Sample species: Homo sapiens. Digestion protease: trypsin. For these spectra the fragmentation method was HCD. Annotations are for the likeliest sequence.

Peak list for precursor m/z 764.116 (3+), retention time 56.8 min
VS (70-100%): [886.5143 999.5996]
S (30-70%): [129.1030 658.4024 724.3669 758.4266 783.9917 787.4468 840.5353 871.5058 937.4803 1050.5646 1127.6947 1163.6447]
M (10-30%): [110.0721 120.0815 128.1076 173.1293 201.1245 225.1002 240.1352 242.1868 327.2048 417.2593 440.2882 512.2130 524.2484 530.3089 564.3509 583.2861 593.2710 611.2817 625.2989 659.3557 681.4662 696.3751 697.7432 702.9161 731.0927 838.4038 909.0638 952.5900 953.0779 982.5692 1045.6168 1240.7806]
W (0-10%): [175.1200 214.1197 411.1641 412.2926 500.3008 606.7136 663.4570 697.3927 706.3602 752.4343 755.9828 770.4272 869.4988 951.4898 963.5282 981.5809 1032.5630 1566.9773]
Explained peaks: 417.2593 y3+ +NRK; 658.4024 y5+ +QI; 787.4468 y6+ +E; 886.5143 y7+ +V; 999.5996 y8+ +I; 500.3008 y8++; 1127.6947 y9+ +K; 564.3509 y9++; 1240.7806 y10+ +L; 1566.9773 y14+; 783.9917 y14++; 840.5353 y15++ +I; 909.0638 y16++ +H; 1045.6168 y19++ +GES; 731.0927 y20+++ +T; 201.1245 b2+ +VT; 611.2817 b6+; 724.3669 b7+ +I; 838.4038 b9+ +GG; 937.4803 b10+ +V; 1050.5646 b11+ +L; 1163.6447 b12+ +L; 702.9161 b14++ +KI; 129.1030 y1-H2O+; 981.5809 y8-H2O+; 982.5692 y8-NH3+; 240.1352 b3-H2O+; 593.2710 b6-H2O+; 706.3602 b7-H2O+; 173.1293 a2+; 583.2861 a6+; 696.3751 a7+; 214.1197 internal GGV; 225.1002 internal SH; 242.1868 internal LK; 327.2048 internal IGGV; 411.1641 internal GESH; 110.0721 imm(H)
Top candidate: VTGESHIGGVLLKIVEQINRK, 99%
Modified residues: none | Chemical formula: C101H176N30O30 | Calculated mass: 2289.3169 Da | Matched intensity: 75% | Cleavages seen: 14 of 20 | Protein: Fermitin family homolog 3 (FERMT3, Q86UX7) | Location: 36-56 | Measured neutral mass: 2289.326 Da | Order not shown by the fragments: G3-S5, Q17-I18, N19-K21